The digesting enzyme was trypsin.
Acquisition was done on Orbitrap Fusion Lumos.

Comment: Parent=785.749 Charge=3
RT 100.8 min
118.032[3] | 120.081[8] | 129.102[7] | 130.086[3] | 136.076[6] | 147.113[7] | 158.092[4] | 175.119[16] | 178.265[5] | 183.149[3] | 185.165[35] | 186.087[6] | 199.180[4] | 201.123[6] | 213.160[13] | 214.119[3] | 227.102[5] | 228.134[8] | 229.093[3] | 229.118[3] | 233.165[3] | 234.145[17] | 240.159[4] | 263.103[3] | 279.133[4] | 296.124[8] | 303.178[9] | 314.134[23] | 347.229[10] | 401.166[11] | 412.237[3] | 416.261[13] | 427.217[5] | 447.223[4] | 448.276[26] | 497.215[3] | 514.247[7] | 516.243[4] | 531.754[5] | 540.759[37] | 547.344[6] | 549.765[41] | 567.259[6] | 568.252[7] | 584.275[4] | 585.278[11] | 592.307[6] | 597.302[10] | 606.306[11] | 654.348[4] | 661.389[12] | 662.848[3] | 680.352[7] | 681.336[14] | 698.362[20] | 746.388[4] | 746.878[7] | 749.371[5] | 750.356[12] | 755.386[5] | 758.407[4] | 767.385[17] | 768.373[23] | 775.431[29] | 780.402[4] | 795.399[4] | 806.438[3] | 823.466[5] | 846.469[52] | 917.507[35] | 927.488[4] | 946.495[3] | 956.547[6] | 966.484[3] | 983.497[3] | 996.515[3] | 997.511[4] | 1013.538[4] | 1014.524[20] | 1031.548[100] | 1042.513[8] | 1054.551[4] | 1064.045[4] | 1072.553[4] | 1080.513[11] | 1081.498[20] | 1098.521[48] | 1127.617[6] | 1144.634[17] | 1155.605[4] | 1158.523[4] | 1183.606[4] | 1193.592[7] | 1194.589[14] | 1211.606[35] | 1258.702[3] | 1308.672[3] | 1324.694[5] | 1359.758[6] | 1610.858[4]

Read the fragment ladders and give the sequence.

Precursor at m/z 785.749 and 3+, hence neutral mass 2354.225 Da.

Series: y; read from: C-terminus; start: water plus a proton (19.018):
y1 147.113: +128.095 = K
y2 234.145: +87.032 = S
y3 347.229: +113.084 = L/I
y4 448.276: +101.047 = T
y5 547.344: +99.068 = V
y6 661.389: +114.045 = N
y7 775.431: +114.042 = N
y8 846.469: +71.038 = A
y9 917.507: +71.038 = A
y10 1031.548: +114.041 = N
y11 1144.634: +113.086 = L/I
Taking the last y ion from MH+ leaves 1210.60 = a stretch of undetermined residues

Stepping through the b ions from the N-terminus, beginning from a proton (1.007):
b(n) 514.247: +513.240 = a stretch of undetermined residues
b(n) 585.278: +71.031 = A
b(n) 698.362: +113.084 = L/I
b(n) 983.497: +285.135 = maybe E + R, or V + W; order not shown
b(n) 1098.521: +115.024 = D
b(n) 1211.606: +113.085 = L/I
b(n) 1324.694: +113.088 = L/I

From these steps alone: [gap 513.240]AL[gap 285.135]DLLNAANNVTLSK. Leu and Ile weigh the same, so both are written L.

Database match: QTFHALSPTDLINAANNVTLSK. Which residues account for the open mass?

- QTFH: calculated 513.234, observed 513.240
- SPT: calculated 285.132, observed 285.135
Whole peptide: calculated 2354.223 Da, measured 2354.225.

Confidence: very high, 99%
Identified fragments:
mz,ion
120.081,imm F
129.102,y1-H2O
130.086,y1-NH3
147.113,y1
158.092,int NA-CO
186.087,int NA
201.123,int LS
214.119,int NV
228.134,int IN
229.093,int NN
229.118,int DL
234.145,y2
296.124,int PTD-H2O
314.134,int PTD
347.229,y3
401.166,int SPTD
427.217,int PTDL
448.276,y4
497.215,b4-NH3
514.247,b4
540.759,b10-H2O^2+
547.344,y5
549.765,b10^2+
568.252,b5-NH3
585.278,b5
597.302,b11-H2O^2+
606.306,b11^2+
654.348,int PTDLIN
661.389,y6
662.848,b12^2+
680.352,b6-H2O
681.336,b6-NH3
698.362,b6
746.388,b14-H2O^2+
746.878,b14-NH3^2+
755.386,b14^2+
758.407,y7-NH3
767.385,b7-H2O
768.373,b7-NH3
775.431,y7
846.469,y8
917.507,y9
983.497,b9
1013.538,y10-H2O
1014.524,y10-NH3
1031.548,y10
1054.551,y20-H2O^2+
1080.513,b10-H2O
1081.498,b10-NH3
1098.521,b10
1144.634,y11
1183.606,a11
1193.592,b11-H2O
1194.589,b11-NH3
1211.606,b11
1324.694,b12